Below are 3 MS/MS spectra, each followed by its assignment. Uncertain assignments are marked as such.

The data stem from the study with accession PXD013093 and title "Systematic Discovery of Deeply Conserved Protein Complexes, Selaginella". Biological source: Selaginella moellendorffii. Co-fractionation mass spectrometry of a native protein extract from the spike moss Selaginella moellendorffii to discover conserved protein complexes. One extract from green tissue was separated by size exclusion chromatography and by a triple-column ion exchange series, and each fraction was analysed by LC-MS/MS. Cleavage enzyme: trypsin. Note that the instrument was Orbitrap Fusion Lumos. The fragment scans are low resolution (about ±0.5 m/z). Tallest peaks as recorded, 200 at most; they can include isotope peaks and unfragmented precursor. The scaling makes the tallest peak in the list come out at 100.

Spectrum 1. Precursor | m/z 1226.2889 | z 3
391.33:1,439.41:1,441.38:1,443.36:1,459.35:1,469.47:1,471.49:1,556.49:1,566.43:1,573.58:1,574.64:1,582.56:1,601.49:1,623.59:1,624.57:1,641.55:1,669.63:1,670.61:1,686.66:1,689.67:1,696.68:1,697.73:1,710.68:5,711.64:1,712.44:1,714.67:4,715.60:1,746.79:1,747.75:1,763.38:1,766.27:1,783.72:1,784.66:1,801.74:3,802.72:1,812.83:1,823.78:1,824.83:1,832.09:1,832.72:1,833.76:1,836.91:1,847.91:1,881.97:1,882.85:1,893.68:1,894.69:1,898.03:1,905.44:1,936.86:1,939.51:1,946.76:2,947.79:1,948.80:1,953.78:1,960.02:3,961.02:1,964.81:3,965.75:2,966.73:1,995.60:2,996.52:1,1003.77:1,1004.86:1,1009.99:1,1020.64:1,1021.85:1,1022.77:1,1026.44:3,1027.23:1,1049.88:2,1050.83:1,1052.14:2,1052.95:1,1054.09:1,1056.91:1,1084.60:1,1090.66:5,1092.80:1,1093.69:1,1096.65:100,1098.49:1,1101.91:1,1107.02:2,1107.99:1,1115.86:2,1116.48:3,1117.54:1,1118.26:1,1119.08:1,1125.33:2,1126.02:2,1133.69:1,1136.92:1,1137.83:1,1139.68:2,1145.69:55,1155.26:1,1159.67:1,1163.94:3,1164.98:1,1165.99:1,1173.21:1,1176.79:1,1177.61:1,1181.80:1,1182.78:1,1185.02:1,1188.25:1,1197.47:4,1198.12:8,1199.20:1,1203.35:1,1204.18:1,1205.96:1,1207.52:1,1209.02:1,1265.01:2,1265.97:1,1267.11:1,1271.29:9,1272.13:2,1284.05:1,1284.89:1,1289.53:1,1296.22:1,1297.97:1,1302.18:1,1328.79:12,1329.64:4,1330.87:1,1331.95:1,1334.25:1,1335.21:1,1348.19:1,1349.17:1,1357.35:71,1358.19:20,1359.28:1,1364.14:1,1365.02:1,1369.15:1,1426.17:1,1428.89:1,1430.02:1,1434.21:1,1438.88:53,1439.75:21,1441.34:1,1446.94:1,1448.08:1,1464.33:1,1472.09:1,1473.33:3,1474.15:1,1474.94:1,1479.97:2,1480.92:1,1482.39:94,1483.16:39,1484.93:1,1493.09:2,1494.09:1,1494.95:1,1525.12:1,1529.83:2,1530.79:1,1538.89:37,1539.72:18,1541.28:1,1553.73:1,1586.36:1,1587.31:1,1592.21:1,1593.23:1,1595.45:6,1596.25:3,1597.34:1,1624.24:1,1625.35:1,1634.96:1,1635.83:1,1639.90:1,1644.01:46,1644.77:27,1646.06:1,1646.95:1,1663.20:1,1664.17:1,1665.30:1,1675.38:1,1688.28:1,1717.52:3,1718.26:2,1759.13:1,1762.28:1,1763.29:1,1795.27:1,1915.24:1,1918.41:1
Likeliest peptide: no peptide assigned

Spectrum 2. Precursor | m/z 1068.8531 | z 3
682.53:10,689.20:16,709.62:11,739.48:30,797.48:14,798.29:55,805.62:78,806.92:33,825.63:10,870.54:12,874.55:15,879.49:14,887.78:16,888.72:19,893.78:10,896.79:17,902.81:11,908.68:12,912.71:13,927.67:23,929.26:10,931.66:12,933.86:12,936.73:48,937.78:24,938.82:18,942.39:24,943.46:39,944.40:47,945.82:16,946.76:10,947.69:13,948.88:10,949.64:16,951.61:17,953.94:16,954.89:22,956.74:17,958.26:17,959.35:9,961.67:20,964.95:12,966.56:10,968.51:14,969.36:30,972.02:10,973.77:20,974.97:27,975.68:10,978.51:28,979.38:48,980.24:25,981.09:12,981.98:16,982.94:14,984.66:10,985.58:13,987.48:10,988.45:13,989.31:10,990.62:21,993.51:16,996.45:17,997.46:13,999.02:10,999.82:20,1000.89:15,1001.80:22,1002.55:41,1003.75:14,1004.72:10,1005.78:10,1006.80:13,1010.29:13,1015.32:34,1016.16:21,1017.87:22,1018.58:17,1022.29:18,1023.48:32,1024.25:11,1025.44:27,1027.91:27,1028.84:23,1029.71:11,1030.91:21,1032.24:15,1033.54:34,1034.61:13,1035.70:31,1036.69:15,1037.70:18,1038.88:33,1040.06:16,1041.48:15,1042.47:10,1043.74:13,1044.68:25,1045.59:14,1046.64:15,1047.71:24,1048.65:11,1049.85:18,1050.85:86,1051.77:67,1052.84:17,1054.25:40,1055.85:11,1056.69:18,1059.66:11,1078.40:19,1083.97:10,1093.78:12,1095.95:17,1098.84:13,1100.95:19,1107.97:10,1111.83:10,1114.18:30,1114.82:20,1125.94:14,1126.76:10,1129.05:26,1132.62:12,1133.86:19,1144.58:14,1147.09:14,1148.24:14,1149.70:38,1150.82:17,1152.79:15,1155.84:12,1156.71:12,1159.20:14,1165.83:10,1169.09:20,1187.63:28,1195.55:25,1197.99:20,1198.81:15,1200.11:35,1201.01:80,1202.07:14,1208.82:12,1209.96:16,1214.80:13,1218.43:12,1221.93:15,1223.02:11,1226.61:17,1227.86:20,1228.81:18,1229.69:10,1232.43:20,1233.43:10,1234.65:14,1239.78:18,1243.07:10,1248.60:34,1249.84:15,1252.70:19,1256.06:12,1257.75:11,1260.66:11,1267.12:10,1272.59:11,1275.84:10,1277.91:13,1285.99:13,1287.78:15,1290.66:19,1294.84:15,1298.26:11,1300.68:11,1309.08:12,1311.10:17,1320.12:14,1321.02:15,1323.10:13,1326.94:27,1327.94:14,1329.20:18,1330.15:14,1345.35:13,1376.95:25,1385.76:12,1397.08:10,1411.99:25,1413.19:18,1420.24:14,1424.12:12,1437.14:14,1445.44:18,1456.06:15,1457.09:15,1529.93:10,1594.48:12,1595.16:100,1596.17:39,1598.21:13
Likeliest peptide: EPNEIVSMVEVVESSYYVVNMPEYVGLK picked at isotope +1
Assignment confidence: 55%
Competing matches: anything else 45%
Labelled peaks:
* 682.53 = b6
* 805.62 = y7
* 936.73 = y8
* 937.78 = y8 isotope
* 1038.88 = y18++
* 1050.85 = y9
* 1051.77 = y9 isotope
* 1149.70 = y10
* 1150.82 = y10 isotope
* 1200.11 = b21++
* 1218.43 = y21++
* 1248.60 = b22++ or y11
* 1411.99 = y12

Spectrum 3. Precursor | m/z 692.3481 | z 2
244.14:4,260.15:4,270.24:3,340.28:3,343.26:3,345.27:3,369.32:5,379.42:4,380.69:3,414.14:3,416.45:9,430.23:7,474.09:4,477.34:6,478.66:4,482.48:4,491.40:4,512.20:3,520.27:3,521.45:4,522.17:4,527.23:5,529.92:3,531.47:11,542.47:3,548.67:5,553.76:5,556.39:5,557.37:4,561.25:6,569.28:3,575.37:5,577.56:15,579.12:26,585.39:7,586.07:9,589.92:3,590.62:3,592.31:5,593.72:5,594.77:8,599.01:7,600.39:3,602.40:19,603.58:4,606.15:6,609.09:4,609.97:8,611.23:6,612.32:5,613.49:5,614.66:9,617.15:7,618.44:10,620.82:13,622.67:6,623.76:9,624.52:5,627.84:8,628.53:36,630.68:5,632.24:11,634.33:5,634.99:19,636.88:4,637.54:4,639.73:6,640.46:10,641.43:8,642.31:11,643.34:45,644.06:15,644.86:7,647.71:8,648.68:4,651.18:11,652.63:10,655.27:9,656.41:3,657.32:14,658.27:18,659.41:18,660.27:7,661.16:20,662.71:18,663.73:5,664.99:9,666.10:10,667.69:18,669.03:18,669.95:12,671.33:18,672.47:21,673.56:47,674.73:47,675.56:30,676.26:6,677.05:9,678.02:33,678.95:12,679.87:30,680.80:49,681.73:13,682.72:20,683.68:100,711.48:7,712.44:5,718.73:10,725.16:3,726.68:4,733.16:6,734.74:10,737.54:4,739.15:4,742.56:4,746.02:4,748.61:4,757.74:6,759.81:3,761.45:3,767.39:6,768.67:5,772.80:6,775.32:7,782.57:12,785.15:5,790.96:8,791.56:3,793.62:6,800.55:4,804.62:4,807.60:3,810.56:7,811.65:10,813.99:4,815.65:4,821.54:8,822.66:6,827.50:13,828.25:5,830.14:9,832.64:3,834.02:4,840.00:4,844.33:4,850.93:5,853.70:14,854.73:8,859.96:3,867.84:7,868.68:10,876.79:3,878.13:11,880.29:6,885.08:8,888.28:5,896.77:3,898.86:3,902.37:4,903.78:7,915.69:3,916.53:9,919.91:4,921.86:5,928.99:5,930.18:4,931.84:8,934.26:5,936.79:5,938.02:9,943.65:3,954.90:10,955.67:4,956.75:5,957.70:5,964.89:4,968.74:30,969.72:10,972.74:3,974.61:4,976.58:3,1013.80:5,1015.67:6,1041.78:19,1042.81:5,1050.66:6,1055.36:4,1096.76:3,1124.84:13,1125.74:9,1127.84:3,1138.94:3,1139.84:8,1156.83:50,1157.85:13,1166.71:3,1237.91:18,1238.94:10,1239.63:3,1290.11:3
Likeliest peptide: VQDSSGHAAN(deam)GVLK
Assignment confidence: 98%
Matched intensity: 24%
Bonds covered: 9 of 13
Labelled peaks:
* 416.45 = y4
* 531.47 = y5
* 579.12 = y12++
* 602.40 = y6
* 603.58 = y6 isotope
* 673.56 = y7
* 683.68 = parent-H2O++
* 711.48 = b7
* 782.57 = b8
* 853.70 = b9
* 854.73 = b9 isotope
* 954.90 = y10
* 968.74 = b10
* 969.72 = b10 isotope
* 1041.78 = y11
* 1042.81 = y11 isotope
* 1124.84 = b12
* 1125.74 = b12 isotope
* 1156.83 = y12
* 1157.85 = y12 isotope
* 1237.91 = b13
* 1238.94 = b13 isotope